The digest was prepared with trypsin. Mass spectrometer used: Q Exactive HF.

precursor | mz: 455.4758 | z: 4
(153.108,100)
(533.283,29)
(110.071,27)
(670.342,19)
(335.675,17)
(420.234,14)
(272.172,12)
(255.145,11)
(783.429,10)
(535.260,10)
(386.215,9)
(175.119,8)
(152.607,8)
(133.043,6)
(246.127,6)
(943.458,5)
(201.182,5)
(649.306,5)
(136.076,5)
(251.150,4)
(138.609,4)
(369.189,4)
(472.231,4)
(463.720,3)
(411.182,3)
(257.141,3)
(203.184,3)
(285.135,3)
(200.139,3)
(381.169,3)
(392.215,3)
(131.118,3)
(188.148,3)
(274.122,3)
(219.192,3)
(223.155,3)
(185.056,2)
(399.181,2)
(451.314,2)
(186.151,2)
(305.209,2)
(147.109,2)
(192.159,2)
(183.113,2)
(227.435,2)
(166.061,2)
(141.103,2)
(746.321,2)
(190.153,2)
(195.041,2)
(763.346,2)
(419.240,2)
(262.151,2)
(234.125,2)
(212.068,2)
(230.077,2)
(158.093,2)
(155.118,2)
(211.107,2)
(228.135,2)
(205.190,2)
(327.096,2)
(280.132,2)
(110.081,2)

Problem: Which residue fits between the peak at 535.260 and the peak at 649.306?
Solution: The separation is 114.046, consistent with asparagine (N) at residue mass 114.043.

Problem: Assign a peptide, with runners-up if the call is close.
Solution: (itraq8)-DDNNLC(cam)LHFNPR
Certainty: 99%
Other possibilities: none

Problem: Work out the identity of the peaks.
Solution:
imm(H): 110.07
imm(C(cam)): 133.04
y(1)-NH3: 158.09
y(1): 175.12
int. NL-CO: 200.14
int. LH-CO: 223.16
int. NL: 228.14
int. DN: 230.08
int. LC(cam)-CO: 246.13
int. LH: 251.15
y(2)-NH3: 255.15
int. HF-CO: 257.14
y(2): 272.17
int. LC(cam): 274.12
int. HF: 285.14
y(5)²⁺: 335.68
y(3)-NH3: 369.19
y(3): 386.22
y(6)²⁺: 392.22
int. HFN: 399.18
int. C(cam)LH: 411.18
b(1): 420.23
y(7)-NH3²⁺: 463.72
y(7)²⁺: 472.23
y(4): 533.28
b(2): 535.26
b(3): 649.31
y(5): 670.34
b(4)-NH3: 746.32
b(4): 763.35
y(6): 783.43
y(7): 943.46

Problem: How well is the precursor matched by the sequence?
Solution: The m/z calculates to 455.4769, so the error is -2.5 ppm.